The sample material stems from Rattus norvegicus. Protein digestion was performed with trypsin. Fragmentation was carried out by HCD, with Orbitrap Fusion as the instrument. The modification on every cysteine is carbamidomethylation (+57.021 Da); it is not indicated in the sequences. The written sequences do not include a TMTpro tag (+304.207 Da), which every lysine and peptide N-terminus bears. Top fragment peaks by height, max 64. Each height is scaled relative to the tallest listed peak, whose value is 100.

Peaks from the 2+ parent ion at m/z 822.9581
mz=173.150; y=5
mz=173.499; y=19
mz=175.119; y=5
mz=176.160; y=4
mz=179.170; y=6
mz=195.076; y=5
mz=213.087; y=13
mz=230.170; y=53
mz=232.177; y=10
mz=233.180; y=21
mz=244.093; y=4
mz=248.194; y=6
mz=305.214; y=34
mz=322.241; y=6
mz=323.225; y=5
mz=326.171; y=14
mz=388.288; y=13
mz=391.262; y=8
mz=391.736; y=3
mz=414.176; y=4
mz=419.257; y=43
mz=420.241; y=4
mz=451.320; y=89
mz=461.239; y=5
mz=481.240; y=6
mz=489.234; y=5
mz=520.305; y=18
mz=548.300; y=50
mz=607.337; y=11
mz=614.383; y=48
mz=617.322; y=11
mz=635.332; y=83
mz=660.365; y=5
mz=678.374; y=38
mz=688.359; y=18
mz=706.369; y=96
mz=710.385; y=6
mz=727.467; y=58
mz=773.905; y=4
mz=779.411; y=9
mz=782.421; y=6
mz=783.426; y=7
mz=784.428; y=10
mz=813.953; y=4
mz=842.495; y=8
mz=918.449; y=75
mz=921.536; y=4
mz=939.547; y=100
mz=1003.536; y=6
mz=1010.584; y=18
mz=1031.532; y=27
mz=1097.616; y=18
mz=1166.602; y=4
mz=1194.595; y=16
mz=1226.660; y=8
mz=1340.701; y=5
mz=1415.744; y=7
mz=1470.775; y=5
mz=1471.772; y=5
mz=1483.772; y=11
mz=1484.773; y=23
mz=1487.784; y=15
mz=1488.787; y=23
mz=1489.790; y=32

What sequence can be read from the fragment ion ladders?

The neutral mass of the precursor (m/z 822.9581, 2+) is 1643.902 Da.

y series, read from the C-terminus, starting from water plus a proton (19.018):
y1 451.320: +432.302 = K(+304.21)
y2 614.383: +163.063 = Y
y3 727.467: +113.084 = L/I
y4 842.495: +115.028 = D
y5 939.547: +97.052 = P
y6 1010.584: +71.037 = A
y7 1097.616: +87.032 = S
y8 1226.660: +129.044 = E
Intact peptide (MH+) less the final y ion: 418.25 = N with the terminal +304.21

Beginning at a proton (1.007), read the b ions from the N-terminus:
b1 419.257: +418.250 = N with the terminal +304.21
b2 548.300: +129.043 = E
b3 635.332: +87.032 = S
b4 706.369: +71.037 = A
b6 918.449: +212.080 = a gap (could be D + P, in either order)
b7 1031.532: +113.083 = L/I
b8 1194.595: +163.063 = Y
Step from the last b ion to MH+ less water: 432.30 = K(+304.21)

Matched peptide: NESAPDLYK. Calculated mass: 1643.902 Da. These steps cannot tell L from I.

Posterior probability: 99%
Peak annotations:
y1: 451.320
y2: 614.383
y3: 727.467
y4: 842.495
y5: 939.547
y6: 1010.584
y7: 1097.616
y8: 1226.660
b1: 419.257
b2: 548.300
b3: 635.332
b4: 706.369
b6: 918.449
b7: 1031.532
b8: 1194.595
y5-H2O: 921.536
b3-H2O: 617.322
b4-H2O: 688.359
a1: 391.262
a2: 520.305
a3: 607.337
a4: 678.374
a7: 1003.536
a8: 1166.602
parent-H2O²⁺: 813.953
PD internal: 213.087
PDL internal: 326.171
PDLY internal: 489.234
intact tag: 305.214